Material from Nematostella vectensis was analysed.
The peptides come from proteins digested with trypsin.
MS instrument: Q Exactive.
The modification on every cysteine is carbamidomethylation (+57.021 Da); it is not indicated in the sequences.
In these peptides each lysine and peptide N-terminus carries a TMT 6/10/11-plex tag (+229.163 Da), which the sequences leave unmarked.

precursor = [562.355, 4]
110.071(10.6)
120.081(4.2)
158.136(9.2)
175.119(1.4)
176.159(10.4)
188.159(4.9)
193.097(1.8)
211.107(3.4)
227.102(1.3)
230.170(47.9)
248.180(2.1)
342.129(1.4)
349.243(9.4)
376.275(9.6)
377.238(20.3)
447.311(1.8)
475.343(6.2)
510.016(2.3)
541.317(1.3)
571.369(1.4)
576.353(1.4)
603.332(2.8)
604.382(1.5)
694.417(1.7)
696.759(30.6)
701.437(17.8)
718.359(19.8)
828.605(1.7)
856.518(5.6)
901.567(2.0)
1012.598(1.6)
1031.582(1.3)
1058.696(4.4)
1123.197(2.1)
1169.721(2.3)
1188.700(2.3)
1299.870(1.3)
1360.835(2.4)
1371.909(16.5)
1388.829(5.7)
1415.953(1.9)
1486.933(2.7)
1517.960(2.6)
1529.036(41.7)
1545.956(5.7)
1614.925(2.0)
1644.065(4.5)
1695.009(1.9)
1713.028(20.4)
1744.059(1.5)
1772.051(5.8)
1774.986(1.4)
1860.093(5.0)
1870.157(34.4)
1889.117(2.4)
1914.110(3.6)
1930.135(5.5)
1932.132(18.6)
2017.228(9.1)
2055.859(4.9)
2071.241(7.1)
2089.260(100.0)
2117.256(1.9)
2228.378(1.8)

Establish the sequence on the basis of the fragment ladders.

For precursor m/z 562.355 and charge 4+: neutral mass 2245.391 Da.

y ions, from the C-terminus, starting at water plus a proton (19.018):
y1 376.275: +357.257 = K(+229.16)
y2 475.343: +99.068 = V
y3 604.382: +129.039 = E
y4 701.437: +97.055 = P
y5 1058.696: +357.259 = K(+229.16)
y6 1415.953: +357.257 = K(+229.16)
y7 1529.036: +113.083 = L/I
y8 1644.065: +115.029 = D
y10 1870.157: +226.092 = a gap that may be E + P (this step gives no order)
Gap between the last y ion and the whole peptide (MH+): 376.24 = F with the terminal +229.16

Take a proton (1.007) as the start and read the b series from the N-terminus:
b1 377.238: +376.231 = F with the terminal +229.16
b3 603.332: +226.094 = a gap that may be E + P (this step gives no order)
b4 718.359: +115.027 = D
b6 1188.700: +470.341 = a gap that may be K(+229.16) + L/I (this step gives no order)
b7 1545.956: +357.256 = K(+229.16)
b9 1772.051: +226.095 = a gap that may be E + P (this step gives no order)
From the last b ion to the whole peptide (MH+ - H2O): 456.34 = a gap that may be K(+229.16) + V (this step gives no order)

These steps get as far as F[gap 226.094]DLKKPEVK, leaving the gaps open. I and L are not distinguished.

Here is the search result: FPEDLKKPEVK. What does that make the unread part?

PE weighs 226.095, for the gap of 226.094.
Total: 2245.386 Da calculated, 2245.391 Da from the precursor.

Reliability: firm, 99%
Fragment assignments:
- y1, 376.28
- y2, 475.34
- y3, 604.38
- y4, 701.44
- y5, 1058.70
- y6, 1415.95
- y7, 1529.04
- y8, 1644.07
- y10, 1870.16
- b1, 377.24
- b3, 603.33
- b4, 718.36
- b6, 1188.70
- b7, 1545.96
- b9, 1772.05
- a1, 349.24
- a7, 1517.96
- a9, 1744.06
- internal-PED, 342.13
- internal-LKK, 828.61
- internal-PEDLKK, 1169.72
- Imm-F, 120.08
- intact tag, 230.17